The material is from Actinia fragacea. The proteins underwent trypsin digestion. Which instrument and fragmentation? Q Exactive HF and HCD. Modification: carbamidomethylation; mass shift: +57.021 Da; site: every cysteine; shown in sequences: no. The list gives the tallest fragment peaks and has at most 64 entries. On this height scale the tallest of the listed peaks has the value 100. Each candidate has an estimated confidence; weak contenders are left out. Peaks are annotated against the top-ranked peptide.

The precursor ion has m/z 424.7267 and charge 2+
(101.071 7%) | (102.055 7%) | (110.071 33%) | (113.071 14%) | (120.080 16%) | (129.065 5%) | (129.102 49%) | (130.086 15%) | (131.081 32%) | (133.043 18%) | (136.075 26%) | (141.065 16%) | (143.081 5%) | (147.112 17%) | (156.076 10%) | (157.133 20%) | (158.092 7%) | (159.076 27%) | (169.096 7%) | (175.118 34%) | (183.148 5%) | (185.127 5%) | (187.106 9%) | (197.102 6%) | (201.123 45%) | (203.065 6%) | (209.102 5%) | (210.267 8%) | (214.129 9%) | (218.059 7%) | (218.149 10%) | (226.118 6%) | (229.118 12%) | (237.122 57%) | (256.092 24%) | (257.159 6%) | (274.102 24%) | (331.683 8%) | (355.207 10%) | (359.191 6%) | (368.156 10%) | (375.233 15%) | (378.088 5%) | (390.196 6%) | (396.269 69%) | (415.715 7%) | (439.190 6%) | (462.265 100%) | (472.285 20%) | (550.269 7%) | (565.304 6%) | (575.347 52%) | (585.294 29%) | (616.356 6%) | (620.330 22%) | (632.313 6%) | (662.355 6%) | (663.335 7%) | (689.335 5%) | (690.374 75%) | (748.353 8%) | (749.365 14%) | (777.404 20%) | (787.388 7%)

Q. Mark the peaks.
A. 462.265 is y4; 690.374 is y6; 575.347 is y5; 175.118 is y1; 131.081 is a2; 159.076 is b2; 256.092 is b3-H2O; 274.102 is b3; 777.404 is y7; 141.065 is b2-H2O; 375.233 is y3; 158.092 is y1-NH3; 257.159 is y2-NH3

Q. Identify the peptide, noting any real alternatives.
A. ASDISTVR
Match confidence: 99%
Runners-up: nothing close